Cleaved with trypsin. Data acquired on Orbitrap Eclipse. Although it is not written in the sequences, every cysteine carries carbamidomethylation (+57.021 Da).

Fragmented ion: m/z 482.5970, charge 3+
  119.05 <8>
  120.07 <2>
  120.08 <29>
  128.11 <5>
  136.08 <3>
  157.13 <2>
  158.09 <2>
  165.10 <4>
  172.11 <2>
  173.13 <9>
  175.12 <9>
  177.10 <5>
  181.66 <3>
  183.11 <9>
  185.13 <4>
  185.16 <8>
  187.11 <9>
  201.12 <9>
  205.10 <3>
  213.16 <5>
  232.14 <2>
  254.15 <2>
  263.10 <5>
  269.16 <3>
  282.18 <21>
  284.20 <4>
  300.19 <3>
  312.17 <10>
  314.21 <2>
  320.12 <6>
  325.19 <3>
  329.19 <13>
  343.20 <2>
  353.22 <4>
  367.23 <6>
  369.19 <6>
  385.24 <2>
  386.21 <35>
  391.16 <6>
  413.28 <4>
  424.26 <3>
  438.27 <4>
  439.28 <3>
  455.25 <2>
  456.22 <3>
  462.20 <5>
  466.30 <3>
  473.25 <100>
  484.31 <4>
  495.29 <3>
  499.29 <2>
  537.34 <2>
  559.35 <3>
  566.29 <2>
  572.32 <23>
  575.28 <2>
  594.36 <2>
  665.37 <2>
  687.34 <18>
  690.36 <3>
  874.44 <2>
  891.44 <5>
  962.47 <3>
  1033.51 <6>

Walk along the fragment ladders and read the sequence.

The neutral mass is 1444.769 Da for the 3+ precursor at m/z 482.5970.

y ions, from the C-terminus, starting at water plus a proton (19.018):
y1 175.12: +156.10 = R
y2 232.14: +57.02 = G
y3 329.19: +97.05 = P
y4 386.21: +57.02 = G
y5 473.25: +87.04 = S
y6 572.32: +99.07 = V
y7 687.34: +115.02 = D
y9 891.44: +204.10 = perhaps F + G (order unknown)
y10 962.47: +71.03 = A
y11 1033.51: +71.04 = A
Remaining mass between the last y ion and MH+: 412.27 = a gap (residues unknown)

Start at 1.007 (a proton) and follow the b series from the N-terminus:
b2 201.12: +200.11 = perhaps L/I + S, or T + V (order unknown)
b3 300.19: +99.07 = V
b4 413.28: +113.09 = L/I
b5 484.31: +71.03 = A

Reading, N- to C-terminus: <gap 200.11>VLAA<gap 204.10>DVSGPGR (unresolved stretches are given as masses). L is written for L/I.

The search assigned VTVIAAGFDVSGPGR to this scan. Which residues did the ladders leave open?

The gap of 200.11 is VT, calculated 200.116.
The gap of 204.10 is GF, calculated 204.090.
Peptide mass: 1444.767 Da (calculated).

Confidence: 0.99
Interpreted peaks:
175.12 y1
232.14 y2
329.19 y3
165.10 y3++
386.21 y4
473.25 y5
572.32 y6
687.34 y7
891.44 y9
962.47 y10
1033.51 y11
201.12 b2
300.19 b3
413.28 b4
484.31 b5
158.09 y1-NH3
312.17 y3-NH3
369.19 y4-NH3
456.22 y5-NH3
183.11 b2-H2O
282.18 b3-H2O
466.30 b5-H2O
537.34 b6-H2O
594.36 b7-H2O
173.13 a2
157.13 internal-IA-CO
177.10 internal-GF-CO
185.13 internal-IA
185.16 internal-VI-CO
187.11 internal-VS
205.10 internal-GF
213.16 internal-VI
263.10 internal-FD
284.20 internal-VIA
320.12 internal-GFD
391.16 internal-AGFD
120.08 Imm-F